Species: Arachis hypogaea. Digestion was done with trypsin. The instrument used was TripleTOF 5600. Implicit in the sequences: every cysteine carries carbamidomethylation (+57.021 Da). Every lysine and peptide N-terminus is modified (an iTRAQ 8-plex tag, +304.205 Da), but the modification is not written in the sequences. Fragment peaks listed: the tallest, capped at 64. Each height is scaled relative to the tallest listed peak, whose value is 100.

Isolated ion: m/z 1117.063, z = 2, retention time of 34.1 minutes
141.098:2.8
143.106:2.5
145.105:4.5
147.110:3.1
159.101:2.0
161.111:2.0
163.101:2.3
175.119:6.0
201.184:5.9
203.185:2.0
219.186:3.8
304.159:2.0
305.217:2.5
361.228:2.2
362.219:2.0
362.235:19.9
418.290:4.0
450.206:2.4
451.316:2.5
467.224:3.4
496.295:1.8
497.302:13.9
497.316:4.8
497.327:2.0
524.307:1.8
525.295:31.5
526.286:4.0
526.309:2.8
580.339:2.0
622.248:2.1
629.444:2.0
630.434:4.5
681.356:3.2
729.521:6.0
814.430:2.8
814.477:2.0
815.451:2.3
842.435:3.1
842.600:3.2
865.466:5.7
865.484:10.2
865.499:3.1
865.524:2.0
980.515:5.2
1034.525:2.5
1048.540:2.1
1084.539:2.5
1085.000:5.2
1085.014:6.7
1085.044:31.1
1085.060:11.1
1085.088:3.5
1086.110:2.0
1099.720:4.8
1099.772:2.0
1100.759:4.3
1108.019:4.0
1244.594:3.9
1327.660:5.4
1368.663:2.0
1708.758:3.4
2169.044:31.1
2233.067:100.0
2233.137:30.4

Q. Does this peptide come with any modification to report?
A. Yes. The peptide carries the following: oxidation on M6.

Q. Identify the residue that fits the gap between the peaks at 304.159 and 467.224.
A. The residue mass of tyrosine (Y) is 163.063, which matches the gap of 163.065.

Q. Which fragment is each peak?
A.
- y1, 175.119
- y2, 304.159
- y3, 467.224
- y5, 681.356
- y7, 865.484
- y8, 980.515
- y10, 1244.594
- y14, 1708.758
- b1, 362.235
- b2, 525.295
- b5, 842.435
- y3-NH3, 450.206
- y11-CH4SO, 1327.660
- a2, 497.302
- p-CH4SO++, 1085.044
- p-H2O++, 1108.019
- p, 2233.067

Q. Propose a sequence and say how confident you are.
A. GYPGYM(+15.99)YTDLATIYER
How sure: near certain
Runners-up: none

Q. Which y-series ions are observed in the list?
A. y1, y2, y3, y5, y7, y8, y10 and y14.